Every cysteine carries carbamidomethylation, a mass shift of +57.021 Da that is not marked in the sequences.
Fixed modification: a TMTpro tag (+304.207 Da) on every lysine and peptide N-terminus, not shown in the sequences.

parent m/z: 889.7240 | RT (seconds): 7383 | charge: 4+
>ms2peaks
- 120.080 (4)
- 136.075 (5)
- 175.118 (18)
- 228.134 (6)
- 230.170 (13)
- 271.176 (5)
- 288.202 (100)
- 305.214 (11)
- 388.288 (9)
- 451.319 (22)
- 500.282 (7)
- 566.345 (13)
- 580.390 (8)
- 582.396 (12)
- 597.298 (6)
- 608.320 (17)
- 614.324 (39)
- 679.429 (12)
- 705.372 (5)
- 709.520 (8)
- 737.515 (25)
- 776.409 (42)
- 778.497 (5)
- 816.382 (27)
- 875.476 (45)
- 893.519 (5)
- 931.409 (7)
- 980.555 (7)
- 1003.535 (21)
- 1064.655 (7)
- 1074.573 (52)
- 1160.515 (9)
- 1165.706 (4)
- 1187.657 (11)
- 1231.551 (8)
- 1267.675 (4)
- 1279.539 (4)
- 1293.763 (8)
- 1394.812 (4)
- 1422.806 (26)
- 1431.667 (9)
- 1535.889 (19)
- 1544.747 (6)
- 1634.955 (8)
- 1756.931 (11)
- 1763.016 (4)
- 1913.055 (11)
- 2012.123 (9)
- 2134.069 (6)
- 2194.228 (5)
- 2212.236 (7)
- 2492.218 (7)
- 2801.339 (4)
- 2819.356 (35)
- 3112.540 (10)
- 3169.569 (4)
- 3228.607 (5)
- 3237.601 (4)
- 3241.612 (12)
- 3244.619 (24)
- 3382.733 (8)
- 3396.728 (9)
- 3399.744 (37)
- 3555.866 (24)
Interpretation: no peptide assigned

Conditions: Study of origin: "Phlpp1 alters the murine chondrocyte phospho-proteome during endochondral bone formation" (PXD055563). The sample was taken from Mus musculus. Conditions of this sample: material: chondrocytes; extract: total protein (unenriched); fraction: 10. Enzyme used for proteolysis: trypsin. Instrument used: Orbitrap Fusion Lumos.